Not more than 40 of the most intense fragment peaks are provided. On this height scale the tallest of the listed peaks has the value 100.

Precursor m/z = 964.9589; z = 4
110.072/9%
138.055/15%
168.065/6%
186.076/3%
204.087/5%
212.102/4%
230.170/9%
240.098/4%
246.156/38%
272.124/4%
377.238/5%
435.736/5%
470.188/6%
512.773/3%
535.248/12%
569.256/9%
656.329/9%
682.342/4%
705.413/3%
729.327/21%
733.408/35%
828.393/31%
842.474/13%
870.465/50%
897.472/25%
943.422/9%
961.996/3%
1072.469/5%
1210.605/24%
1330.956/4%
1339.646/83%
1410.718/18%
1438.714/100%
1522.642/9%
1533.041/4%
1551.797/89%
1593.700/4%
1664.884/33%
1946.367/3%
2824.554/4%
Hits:
#1 (tmt)-FLNEHPGGEEVLLEQAGVDASESFEDVGHSSDAR (99%)
Modified residues: a TMT 6/10/11-plex tag on the N-terminus | Elemental formula: C162[13C]4H251N44[15N]O61 | Precursor mass error: +1.0 ppm | Intensity explained: 90% | Protein: Cytochrome b5 type B (CYB5B, O43169) | Protein's organism: Homo sapiens | Measured neutral mass: 3855.806 Da
Identified fragments: 110.072 immonium H, 212.102 internal PGG, 230.170 tag ion, 246.156 y2, 272.124 internal GVD, 377.238 b1, 435.736 b5++, 470.188 internal PGGEE, 512.773 b7++, 535.248 y5, 569.256 internal PGGEEV, 705.413 a4, 729.327 y7, 733.408 b4, 828.393 y8, 842.474 a5, 870.465 b5, 897.472 b14++, 943.422 y9, 1072.469 y10, 1210.605 b9, 1339.646 b10, 1410.718 a11, 1438.714 b11, 1522.642 y14, 1551.797 b12, 1664.884 b13

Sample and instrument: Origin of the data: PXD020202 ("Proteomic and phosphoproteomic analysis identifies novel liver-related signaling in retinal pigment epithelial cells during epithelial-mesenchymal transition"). In terms of species, the sample is from Homo sapiens. The sample: strain: hiPSC-derived retinal pigment epithelium (from IMR-90 fibroblast iPSCs); material: cells. Proteolytic enzyme: trypsin. MS instrument: Q Exactive. Multiply charged fragments may be listed at their singly charged m/z, since the data were charge-deconvoluted.